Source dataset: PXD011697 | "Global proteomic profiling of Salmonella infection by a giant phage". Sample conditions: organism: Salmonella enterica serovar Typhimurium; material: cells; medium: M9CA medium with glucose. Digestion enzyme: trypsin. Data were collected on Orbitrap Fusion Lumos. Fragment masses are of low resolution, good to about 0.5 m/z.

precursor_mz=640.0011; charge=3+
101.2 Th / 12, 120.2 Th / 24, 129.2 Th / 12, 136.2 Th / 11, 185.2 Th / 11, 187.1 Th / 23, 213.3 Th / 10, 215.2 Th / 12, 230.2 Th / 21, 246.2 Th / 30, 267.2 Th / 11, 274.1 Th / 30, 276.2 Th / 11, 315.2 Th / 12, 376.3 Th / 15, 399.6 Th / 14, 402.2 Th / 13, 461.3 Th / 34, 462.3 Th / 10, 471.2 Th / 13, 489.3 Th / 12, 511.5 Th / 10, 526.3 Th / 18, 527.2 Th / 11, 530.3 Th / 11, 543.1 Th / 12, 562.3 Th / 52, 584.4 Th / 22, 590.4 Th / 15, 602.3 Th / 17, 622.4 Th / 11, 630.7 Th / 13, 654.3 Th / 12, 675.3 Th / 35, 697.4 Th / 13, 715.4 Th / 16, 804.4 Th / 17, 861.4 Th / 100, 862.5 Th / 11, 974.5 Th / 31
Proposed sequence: SWQSLLTQLGEITGQEK, probability 99%
Modified residues: none; Elemental formula: C84H136N22O29; Precursor error: -1.5 ppm; Intensity explained: 58%; Backbone bonds with an ion: 10 of 16; Measured neutral mass: 1916.981 Da; Residues whose order the peaks leave open: S1-W2, L5-Q8, G14-Q15, E16-K17
Fragment ions:
m/z 861.4: y8
m/z 562.3: y5
m/z 675.3: y6
m/z 461.3: y4
m/z 974.5: y9
m/z 274.1: b2
m/z 584.4: b5-18
m/z 804.4: y7
m/z 602.3: b5 or y11^2
m/z 715.4: b6 or y13^2
m/z 697.4: b6-18
m/z 471.2: b4-18
m/z 402.2: b3
m/z 489.3: b4
m/z 862.5: y8 iso1
m/z 276.2: y2
m/z 622.4: b11^2
m/z 462.3: y4 iso1